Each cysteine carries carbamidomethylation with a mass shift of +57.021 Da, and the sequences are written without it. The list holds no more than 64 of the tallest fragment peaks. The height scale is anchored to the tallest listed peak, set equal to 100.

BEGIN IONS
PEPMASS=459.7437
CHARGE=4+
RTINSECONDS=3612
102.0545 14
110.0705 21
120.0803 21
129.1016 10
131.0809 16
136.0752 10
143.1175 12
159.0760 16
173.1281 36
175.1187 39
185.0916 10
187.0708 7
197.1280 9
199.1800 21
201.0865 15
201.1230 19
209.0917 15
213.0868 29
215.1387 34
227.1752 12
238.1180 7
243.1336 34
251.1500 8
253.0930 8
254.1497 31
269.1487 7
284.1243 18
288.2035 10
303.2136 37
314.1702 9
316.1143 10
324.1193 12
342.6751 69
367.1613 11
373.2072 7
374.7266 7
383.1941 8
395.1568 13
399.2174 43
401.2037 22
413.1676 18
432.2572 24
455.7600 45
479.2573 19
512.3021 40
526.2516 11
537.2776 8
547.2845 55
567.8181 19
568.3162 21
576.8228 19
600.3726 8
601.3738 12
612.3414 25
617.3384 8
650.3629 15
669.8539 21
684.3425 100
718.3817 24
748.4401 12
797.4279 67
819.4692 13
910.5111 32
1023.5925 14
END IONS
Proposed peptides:
  ASLEPDAELLLHDEKR	secure, 99%
Modifications: none
Molecular formula: C79H130N22O28
Calculated mass: 1834.9425 Da
Intensity explained: 84%
Bonds covered: 13 of 15
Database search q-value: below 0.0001
Taxon: Toxoplasma gondii
Stretches of unproven order: A1-S2, L3-E4
Identified fragments:
175.1187  y1
303.2136  y2
432.2572  y3
547.2845  y4
684.3425  y5
342.6751  y5(2+)
797.4279  y6
399.2174  y6(2+)
910.5111  y7
455.7600  y7(2+)
1023.5925  y8
512.3021  y8(2+)
576.8228  y9(2+)
612.3414  y10(2+)
669.8539  y11(2+)
718.3817  y12(2+)
479.2573  y12(3+)
159.0760  b2
401.2037  b4
567.8181  y9-H2O(2+)
254.1497  b3-H2O
383.1941  b4-H2O
131.0809  a2
373.2072  a4
173.1281  internal-SL-CO
185.0916  internal-PD-CO
187.0708  internal-DA
199.1800  internal-LL-CO
201.0865  internal-AE
201.1230  internal-SL
213.0868  internal-PD
215.1387  internal-LE-CO
227.1752  internal-LL
243.1336  internal-LE
251.1500  internal-LH
253.0930  internal-HD
284.1243  internal-PDA
314.1702  internal-AEL
316.1143  internal-DAE
413.1676  internal-EPDA
526.2516  internal-PDAEL
102.0545  immonium E
110.0705  immonium H
568.3162  y9-H2O(2+) M+1

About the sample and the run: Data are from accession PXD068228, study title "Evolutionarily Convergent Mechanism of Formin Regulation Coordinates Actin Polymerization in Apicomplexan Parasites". Sample organism: Toxoplasma gondii ME49. Experimental condition: strain: ME49; extract: in-gel tryptic digest. Proteins were digested with trypsin. The mass spectrometer was Orbitrap Eclipse.